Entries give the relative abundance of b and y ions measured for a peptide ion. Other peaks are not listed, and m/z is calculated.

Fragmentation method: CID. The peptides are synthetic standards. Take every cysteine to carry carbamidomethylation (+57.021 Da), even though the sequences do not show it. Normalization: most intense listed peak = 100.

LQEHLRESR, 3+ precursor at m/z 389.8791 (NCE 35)
[131.5791,3] [y2^2]; [175.1190,5] [y1]; [196.1004,1] [y3^2];
[242.1499,11] [b2]; [262.1510,7] [y2]; [274.1510,4] [y4^2];
[311.1714,3] [b5^2]; [330.6930,7] [y5^2]; [371.1925,21] [b3];
[399.2225,12] [y6^2]; [453.7432,7] [b7^2]; [463.7438,100] [y7^2];
[497.2592,4] [b8^2]; [508.2514,2] [b4]; [527.7731,39] [y8^2];
[547.2947,1] [y4]; [621.3355,1] [b5]; [660.3787,1] [y5];
[777.4366,1] [b6]

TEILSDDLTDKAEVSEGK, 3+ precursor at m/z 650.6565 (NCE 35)
[204.1343,1] [y2]; [210.6081,1] [y4^2]; [231.0975,12] [b2];
[260.1423,1] [y5^2]; [333.1768,1] [y3]; [344.1816,8] [b3];
[360.1821,1] [y7^2]; [420.2089,1] [y4]; [424.2296,1] [y8^2];
[457.2657,3] [b4]; [481.7431,1] [y9^2]; [519.2773,2] [y5];
[532.2669,1] [y10^2]; [544.2977,1] [b5]; [588.8090,3] [y11^2];
[616.3063,1] [b11^2]; [646.3224,1] [y12^2]; [648.3199,1] [y6];
[651.8248,1] [b12^2]; [659.3246,1] [b6]; [703.8359,5] [y13^2];
[716.3461,1] [b13^2]; [719.3570,1] [y7]; [747.3519,31] [y14^2];
[765.8803,1] [b14^2]; [774.3516,1] [b7]; [803.8940,50] [y15^2];
[809.3964,1] [b15^2]; [847.4520,1] [y8]; [860.4360,100] [y16^2];
[873.9176,1] [b16^2]; [887.4357,1] [b8]; [924.9573,1] [y17^2];
[962.4789,1] [y9]; [988.4833,1] [b9]; [1063.5266,1] [y10];
[1103.5103,1] [b10]; [1176.6107,1] [y11]; [1231.6052,1] [b11];
[1291.6376,1] [y12]; [1302.6423,1] [b12]; [1431.6849,1] [b13];
[1493.6965,1] [y14]; [1530.7534,1] [b14]

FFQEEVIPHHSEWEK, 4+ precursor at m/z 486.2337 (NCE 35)
[147.1128,1] [y1]; [272.4609,2] [y6^3]; [276.1554,2] [y2];
[295.1441,4] [b2]; [296.1423,2] [y4^2]; [318.1472,1] [y7^3];
[350.4982,7] [y8^3]; [388.1928,7] [y9^3]; [408.1878,8] [y6^2];
[421.2156,6] [y10^3]; [422.2085,3] [b10^3]; [423.2027,3] [b3];
[451.2192,5] [b11^3]; [462.2347,4] [y3]; [464.2299,10] [y11^3];
[476.7172,5] [y7^2]; [494.2334,1] [b12^3]; [507.2440,2] [y12^3];
[525.2436,100] [y8^2]; [552.2453,4] [b4]; [556.2598,1] [b13^3];
[564.2797,1] [b9^2]; [581.7856,23] [y9^2]; [591.2773,2] [y4];
[598.9531,7] [y14^3]; [599.2740,7] [b14^3]; [631.3198,17] [y10^2];
[676.3251,1] [b11^2]; [678.3093,2] [y5]; [681.2878,9] [b5];
[695.8411,2] [y11^2]; [760.3624,2] [y12^2]; [780.3563,23] [b6];
[815.3682,3] [y6]; [824.3917,1] [y13^2]; [893.4404,1] [b7];
[898.4073,1] [b14^2]; [952.4272,1] [y7]; [1049.4799,1] [y8]

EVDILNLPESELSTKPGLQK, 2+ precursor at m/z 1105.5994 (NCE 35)
[344.1452,1] [b3]; [388.2554,1] [y3]; [445.2769,1] [y4];
[457.2293,3] [b4]; [542.3297,21] [y5]; [570.3134,3] [b5];
[594.3351,1] [y11^2]; [670.4246,5] [y6]; [684.3563,5] [b6];
[707.3828,5] [y13^2]; [763.9249,4] [y14^2]; [771.4723,4] [y7];
[797.4404,10] [b7]; [820.9464,8] [y15^2]; [858.5043,9] [y8];
[877.4883,11] [y16^2]; [883.4645,1] [b16^2]; [894.4931,1] [b8];
[934.0304,20] [y17^2]; [968.5173,1] [b18^2]; [971.5884,8] [y9];
[991.5439,7] [y18^2]; [1023.5357,2] [b9]; [1032.5466,2] [b19^2];
[1110.5677,1] [b10]; [1187.6631,8] [y11]; [1239.6104,2] [b11];
[1316.7056,2] [y12]; [1352.6943,3] [b12]; [1413.7584,100] [y13];
[1439.7264,1] [b13]; [1526.8424,12] [y14]; [1540.7740,2] [b14];
[1640.8854,11] [y15]; [1668.8690,2] [b15]; [1753.9695,3] [y16];
[1765.9219,1] [b16]; [1822.9432,1] [b17]; [1936.0273,1] [b18]

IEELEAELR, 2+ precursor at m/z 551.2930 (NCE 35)
[175.1190,2] [y1]; [243.1339,41] [b2]; [288.2030,12] [y2];
[309.1663,1] [y5^2]; [365.7083,1] [y6^2]; [372.1765,20] [b3];
[417.2456,13] [y3]; [430.2296,2] [y7^2]; [485.2606,16] [b4];
[488.2827,33] [y4]; [494.7509,3] [y8^2]; [614.3032,11] [b5];
[617.3253,41] [y5]; [685.3403,6] [b6]; [730.4094,34] [y6];
[814.3829,6] [b7]; [859.4520,100] [y7]; [927.4670,4] [b8];
[988.4946,8] [y8]

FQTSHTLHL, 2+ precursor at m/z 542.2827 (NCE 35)
[242.1499,5] [y4^2]; [269.1608,13] [y2]; [276.1343,33] [b2];
[301.1401,1] [b5^2]; [354.1954,1] [y6^2]; [377.1819,6] [b3];
[382.2449,4] [y3]; [404.7192,6] [y7^2]; [408.2060,1] [b7^2];
[464.2140,2] [b4]; [468.7485,11] [y8^2]; [476.7354,100] [b8^2];
[483.2926,10] [y4]; [601.2729,5] [b5]; [620.3515,10] [y5];
[702.3206,3] [b6]; [707.3835,21] [y6]; [808.4312,81] [y7];
[815.4046,13] [b7]; [936.4897,1] [y8]; [952.4636,2] [b8]

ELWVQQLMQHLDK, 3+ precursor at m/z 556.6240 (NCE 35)
[188.1155,1] [y3^2]; [243.1339,3] [b2]; [256.6450,1] [y4^2];
[262.1397,1] [y2]; [320.6743,2] [y5^2]; [375.2238,2] [y3];
[386.1945,21] [y6^2]; [429.2133,2] [b3]; [442.7366,9] [y7^2];
[506.7658,33] [y8^2]; [512.2827,5] [y4]; [528.2817,7] [b4];
[570.7952,77] [y9^2]; [620.3293,100] [y10^2]; [640.3413,2] [y5];
[647.3240,1] [b10^2]; [656.3402,1] [b5]; [703.8661,1] [b11^2];
[713.3690,71] [y11^2]; [761.3796,1] [b12^2]; [769.9110,1] [y12^2];
[771.3818,2] [y6]; [784.3988,1] [b6]; [884.4658,1] [y7];
[897.4828,1] [b7]; [1012.5244,1] [y8]; [1028.5233,1] [b8];
[1140.5830,1] [y9]; [1239.6514,1] [y10]

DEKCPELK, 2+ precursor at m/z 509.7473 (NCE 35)
[147.1128,2] [y1]; [245.0768,5] [b2]; [260.1969,42] [y2];
[315.6312,1] [b5^2]; [323.6651,1] [y5^2]; [373.1718,4] [b3];
[380.1525,1] [b6^2]; [387.7126,48] [y6^2]; [389.2395,2] [y3];
[436.6945,1] [b7^2]; [452.2339,100] [y7^2]; [486.2922,36] [y4];
[533.2025,18] [b4]; [630.2552,2] [b5]; [646.3229,57] [y5];
[759.2978,38] [b6]; [774.4178,23] [y6]; [872.3818,10] [b7];
[903.4604,1] [y7]

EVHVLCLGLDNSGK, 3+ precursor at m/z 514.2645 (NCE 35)
[147.1128,1] [y1]; [203.1082,1] [y4^2]; [204.1343,2] [y2];
[229.1183,1] [b2]; [260.6217,1] [y5^2]; [289.6685,3] [b5^2];
[291.1663,4] [y3]; [317.1638,14] [y6^2]; [345.6745,25] [y7^2];
[366.1772,1] [b3]; [369.6838,19] [b6^2]; [402.2165,16] [y8^2];
[405.2092,12] [y4]; [426.2258,33] [b7^2]; [454.7366,35] [b8^2];
[482.2318,8] [y9^2]; [520.2361,41] [y5]; [538.7739,1] [y10^2];
[568.7921,6] [b10^2]; [578.3297,5] [b5]; [588.3081,1] [y11^2];
[625.8135,2] [b11^2]; [633.3203,40] [y6]; [656.8375,1] [y12^2];
[669.3295,2] [b12^2]; [690.3417,100] [y7]; [697.8403,1] [b13^2];
[738.3604,20] [b6]; [803.4258,13] [y8]; [851.4444,12] [b7];
[908.4658,14] [b8]; [963.4564,1] [y9]; [1021.5499,1] [b9];
[1076.5405,1] [y10]; [1136.5769,1] [b10]

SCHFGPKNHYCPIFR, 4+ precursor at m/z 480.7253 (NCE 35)
[175.1190,2] [y1]; [193.0681,1] [b3^2]; [218.1394,1] [y3^2];
[248.0699,6] [b2]; [266.6023,10] [b4^2]; [266.6657,10] [y4^2];
[272.1270,1] [b7^3]; [295.1130,1] [b5^2]; [310.1413,1] [b8^3];
[322.1874,8] [y2]; [346.6811,8] [y5^2]; [355.8276,3] [b9^3];
[369.5115,1] [y8^3]; [385.1289,4] [b3]; [407.6869,3] [b7^2];
[410.1821,15] [b10^3]; [412.2098,2] [y9^3]; [428.2127,13] [y6^2];
[435.2714,7] [y3]; [444.5608,4] [y10^3]; [463.5256,45] [b11^3];
[463.5679,45] [y11^3]; [464.7083,2] [b8^2]; [495.8765,1] [b12^3];
[496.7422,2] [y7^2]; [512.5907,9] [y12^3]; [532.1973,85] [b4];
[532.3242,85] [y4]; [533.2378,71] [b9^2]; [533.5712,71] [b13^3];
[553.7637,5] [y8^2]; [558.2770,100] [y13^3]; [582.5941,2] [b14^3];
[589.2188,5] [b5]; [611.6206,15] [y14^3]; [614.7695,24] [b10^2];
[666.3375,2] [y10^2]; [686.2715,5] [b6]; [692.3549,14] [y5];
[694.7848,16] [b11^2]; [694.8483,16] [y11^2]; [743.3112,1] [b12^2];
[768.3824,3] [y12^2]; [799.8532,1] [b13^2]; [814.3665,2] [b7];
[855.4182,2] [y6]; [873.3874,1] [b14^2]; [928.4094,1] [b8];
[992.4771,1] [y7]; [1065.4683,1] [b9]; [1106.5200,1] [y8]

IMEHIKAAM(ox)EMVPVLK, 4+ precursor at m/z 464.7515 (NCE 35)
[147.1128,3] [y1]; [180.1363,1] [y3^2]; [228.6627,18] [y4^2];
[245.1318,2] [b2]; [251.4756,1] [b6^3]; [256.1203,1] [b4^2];
[260.1969,3] [y2]; [275.1547,1] [b7^3]; [278.1969,2] [y5^2];
[343.7171,1] [y6^2]; [347.8455,6] [b9^3]; [359.2653,4] [y3];
[374.1744,2] [b3]; [390.8597,31] [b10^3]; [408.2384,7] [y7^2];
[411.5629,3] [y11^3]; [412.2284,1] [b7^2]; [434.5399,33] [b11^3];
[449.2576,7] [y12^3]; [456.3181,100] [y4]; [467.5627,1] [b12^3];
[511.2333,2] [b4]; [517.2747,2] [y9^2]; [521.2646,5] [b9^2];
[537.9581,11] [y14^3]; [552.7932,2] [y10^2]; [555.3865,28] [y5];
[570.6311,3] [b15^3]; [585.7859,82] [b10^2]; [616.8407,2] [y11^2];
[624.3174,3] [b5]; [651.3062,76] [b11^2]; [673.3828,1] [y12^2];
[686.4269,6] [y6]; [700.8404,26] [b12^2]; [741.9122,1] [y13^2];
[749.3668,1] [b13^2]; [752.4124,1] [b6]; [798.9009,2] [b14^2];
[806.4335,1] [y14^2]; [815.4695,3] [y7]; [823.4495,1] [b7];
[871.9537,1] [y15^2]; [894.4866,1] [b8]

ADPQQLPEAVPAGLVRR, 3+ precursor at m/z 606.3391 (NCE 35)
[175.1190,1] [y1]; [187.0713,1] [b2]; [272.1899,1] [y4^2];
[284.1241,1] [b3]; [300.7007,1] [y5^2]; [336.2192,1] [y6^2];
[384.7456,4] [y7^2]; [412.1827,8] [b4]; [430.2885,1] [y3];
[434.2798,1] [y8^2]; [469.7983,3] [y9^2]; [534.3196,1] [y10^2];
[540.2413,17] [b5]; [582.8460,100] [y11^2]; [600.3940,4] [y5];
[639.3881,49] [y12^2]; [653.3253,49] [b6]; [671.4311,1] [y6];
[703.4174,66] [y13^2]; [767.4467,9] [y14^2]; [815.9730,58] [y15^2];
[821.9492,1] [b16^2]; [867.5523,1] [y8]; [873.4865,1] [y16^2];
[879.4207,1] [b8]; [938.5894,1] [y9]; [950.4578,1] [b9];
[1049.5262,1] [b10]